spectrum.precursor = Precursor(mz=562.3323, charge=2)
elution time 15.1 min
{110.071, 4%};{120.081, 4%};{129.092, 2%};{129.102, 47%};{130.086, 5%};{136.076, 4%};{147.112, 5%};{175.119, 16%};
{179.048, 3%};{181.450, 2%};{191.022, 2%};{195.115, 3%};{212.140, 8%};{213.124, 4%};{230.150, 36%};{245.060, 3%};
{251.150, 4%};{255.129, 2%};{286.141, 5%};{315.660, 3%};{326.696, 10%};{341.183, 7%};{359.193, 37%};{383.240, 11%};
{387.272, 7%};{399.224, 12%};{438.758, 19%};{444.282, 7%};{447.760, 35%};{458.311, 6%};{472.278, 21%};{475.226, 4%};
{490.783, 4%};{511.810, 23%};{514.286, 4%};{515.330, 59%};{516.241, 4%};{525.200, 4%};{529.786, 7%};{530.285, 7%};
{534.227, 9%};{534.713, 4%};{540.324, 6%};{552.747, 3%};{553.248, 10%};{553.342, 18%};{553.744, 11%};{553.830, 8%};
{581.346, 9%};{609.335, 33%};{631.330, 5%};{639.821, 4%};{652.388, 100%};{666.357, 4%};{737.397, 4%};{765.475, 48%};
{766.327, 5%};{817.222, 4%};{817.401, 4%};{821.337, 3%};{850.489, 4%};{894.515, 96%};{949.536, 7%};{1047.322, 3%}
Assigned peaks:
m/z 175.119: y1
m/z 387.272: y3
m/z 458.311: y4
m/z 515.330: y5
m/z 652.388: y6
m/z 326.696: y6^2
m/z 765.475: y7
m/z 383.240: y7^2
m/z 894.515: y8
m/z 447.760: y8^2
m/z 511.810: y9^2
m/z 230.150: b2
m/z 359.193: b3
m/z 472.278: b4
m/z 609.335: b5
m/z 666.357: b6
m/z 737.397: b7
m/z 438.758: y8-18^2
m/z 212.140: b2-18
m/z 213.124: b2-17
m/z 341.183: b3-18
m/z 444.282: a4
m/z 251.150: internal IH
m/z 110.071: imm(H)
Interpretation: TKEIHGAIVR
Certainty: very high, 99%
Also possible: none close
Theoretical neutral mass: 1122.6509 Da | Bonds covered: 8 of 9

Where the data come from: Experimental condition: run type: standard. These are HCD spectra. No biological sample was used; the peptides were synthesised.